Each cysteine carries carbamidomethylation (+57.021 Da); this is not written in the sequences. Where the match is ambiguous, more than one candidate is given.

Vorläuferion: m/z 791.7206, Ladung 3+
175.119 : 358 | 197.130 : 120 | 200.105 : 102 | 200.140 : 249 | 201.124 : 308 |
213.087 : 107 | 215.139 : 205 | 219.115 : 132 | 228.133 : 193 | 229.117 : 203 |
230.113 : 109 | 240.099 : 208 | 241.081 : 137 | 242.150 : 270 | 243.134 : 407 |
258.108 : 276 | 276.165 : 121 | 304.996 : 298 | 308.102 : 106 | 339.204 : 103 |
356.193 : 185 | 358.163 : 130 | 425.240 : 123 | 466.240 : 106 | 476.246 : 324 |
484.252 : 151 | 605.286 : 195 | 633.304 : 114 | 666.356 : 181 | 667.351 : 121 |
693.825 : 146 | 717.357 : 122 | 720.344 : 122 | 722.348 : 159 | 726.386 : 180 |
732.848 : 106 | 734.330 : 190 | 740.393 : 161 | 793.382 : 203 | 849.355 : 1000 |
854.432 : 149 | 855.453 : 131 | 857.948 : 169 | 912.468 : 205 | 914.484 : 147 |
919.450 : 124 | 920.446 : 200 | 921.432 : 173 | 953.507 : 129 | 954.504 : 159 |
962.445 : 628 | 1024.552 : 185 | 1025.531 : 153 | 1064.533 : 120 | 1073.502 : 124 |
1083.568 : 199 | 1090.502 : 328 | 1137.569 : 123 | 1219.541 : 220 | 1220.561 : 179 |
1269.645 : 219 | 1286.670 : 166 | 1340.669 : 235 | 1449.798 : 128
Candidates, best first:
* NLQQSILDLEEQLDEEEATR (99%)
Formula: C98H161N27O41
Theoretical neutral mass: 2372.1343 Da
Bonds covered: 13 of 19
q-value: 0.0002
Measured neutral mass: 2372.140 Da
Order not fixed by the main ion series: N1-L2, S5-D8, L9-E10, E17-A18
Peak identities: y7+ = 849.36; y8+ = 962.45; int. LE = 243.13; y1+ = 175.12; y9+ = 1090.50; y4+ = 476.25; int. SI = 201.12; int. EQ = 258.11; int. LQ = 242.15; a2+ = 200.14; y10+ = 1219.54; int. EQ-H2O = 240.10; b8+ = 912.47; int. LE-CO = 215.14; int. LD = 229.12; y5+ = 605.29; b2+ = 228.13; y6+ = 734.33; b3+ = 356.19; b6-H2O+ = 666.36; b4+ = 484.25; int. DLE = 358.16; y18++ = 1073.50; b10-NH3+ = 1137.57; b6-NH3+ = 667.35; y2+ = 276.17; y4-NH3++ = 230.11; b4-H2O+ = 466.24

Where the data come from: The proteins underwent trypsin digestion. Mass spectrometer Q Exactive HF-X, fragmentation HCD.